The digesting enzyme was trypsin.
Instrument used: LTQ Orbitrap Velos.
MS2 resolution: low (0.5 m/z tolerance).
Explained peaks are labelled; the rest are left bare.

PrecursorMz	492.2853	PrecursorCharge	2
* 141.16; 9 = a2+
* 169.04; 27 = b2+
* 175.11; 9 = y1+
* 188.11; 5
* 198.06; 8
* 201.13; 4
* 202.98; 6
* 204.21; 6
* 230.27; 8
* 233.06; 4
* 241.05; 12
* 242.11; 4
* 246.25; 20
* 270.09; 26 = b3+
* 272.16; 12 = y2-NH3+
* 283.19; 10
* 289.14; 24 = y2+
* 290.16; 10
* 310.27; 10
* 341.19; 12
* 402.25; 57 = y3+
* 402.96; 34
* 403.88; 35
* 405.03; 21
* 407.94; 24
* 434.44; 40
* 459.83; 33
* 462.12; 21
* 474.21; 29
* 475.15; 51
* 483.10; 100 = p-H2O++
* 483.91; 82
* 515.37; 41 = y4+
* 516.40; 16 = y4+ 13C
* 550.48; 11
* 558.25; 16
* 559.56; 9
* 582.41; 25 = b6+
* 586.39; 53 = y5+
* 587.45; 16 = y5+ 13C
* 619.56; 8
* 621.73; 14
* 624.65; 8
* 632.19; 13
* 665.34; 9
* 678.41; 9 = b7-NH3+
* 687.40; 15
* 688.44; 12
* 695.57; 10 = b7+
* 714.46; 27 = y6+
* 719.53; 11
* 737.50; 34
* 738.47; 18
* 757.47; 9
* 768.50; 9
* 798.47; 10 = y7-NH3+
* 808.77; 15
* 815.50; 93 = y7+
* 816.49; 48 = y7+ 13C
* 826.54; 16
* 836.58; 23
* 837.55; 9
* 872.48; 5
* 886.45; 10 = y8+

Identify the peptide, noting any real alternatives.
PATQALLNR
P(correct): 0.99
Other possibilities: -

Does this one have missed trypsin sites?
No, none.

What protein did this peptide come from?
ATP synthase subunit alpha (atp1, A0A0A0UXY0, Populus trichocarpa), residues 415 to 423; the same sequence is also encoded elsewhere (other genes: 1).

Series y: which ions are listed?
y1, y2, y3, y4, y5, y6, y7 and y8.

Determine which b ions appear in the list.
b2, b3, b6 and b7.